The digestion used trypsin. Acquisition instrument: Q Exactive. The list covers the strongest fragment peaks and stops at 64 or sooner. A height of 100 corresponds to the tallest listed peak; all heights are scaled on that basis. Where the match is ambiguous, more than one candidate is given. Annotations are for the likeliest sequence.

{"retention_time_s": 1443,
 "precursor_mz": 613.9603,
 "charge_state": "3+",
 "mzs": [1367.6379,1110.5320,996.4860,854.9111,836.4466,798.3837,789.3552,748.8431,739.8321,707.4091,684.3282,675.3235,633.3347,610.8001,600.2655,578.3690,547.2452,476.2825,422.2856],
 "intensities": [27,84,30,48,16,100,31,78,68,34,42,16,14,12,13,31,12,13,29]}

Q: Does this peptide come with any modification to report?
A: Yes. Modification entry: carbamidomethylation on C8.

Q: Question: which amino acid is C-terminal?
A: The residue is lysine (K).

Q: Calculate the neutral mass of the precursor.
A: 1838.859 Da = 3 × (m/z − 1.00728).

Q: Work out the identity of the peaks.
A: y3+ = 422.29, y5+ = 578.37, y6+ = 707.41, y7+ = 836.45, y8+ = 996.49, y9+ = 1110.53, y11+ = 1367.64, y11++ = 684.33, y12++ = 748.84, y13++ = 798.38, y14++ = 854.91, y9-NH3++ = 547.25, y10-H2O++ = 610.80, y11-H2O++ = 675.32, y12-H2O++ = 739.83, y13-H2O++ = 789.36

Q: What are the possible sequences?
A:
1. MLVEEQNC[Carbamidomethyl]EEGVFKK - 0.99

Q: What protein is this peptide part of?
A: Pentatricopeptide repeat-containing protein At4g16390, chloroplastic (P67, Q8GWE0), residues 529 to 543; number of other genes with the same peptide: 2.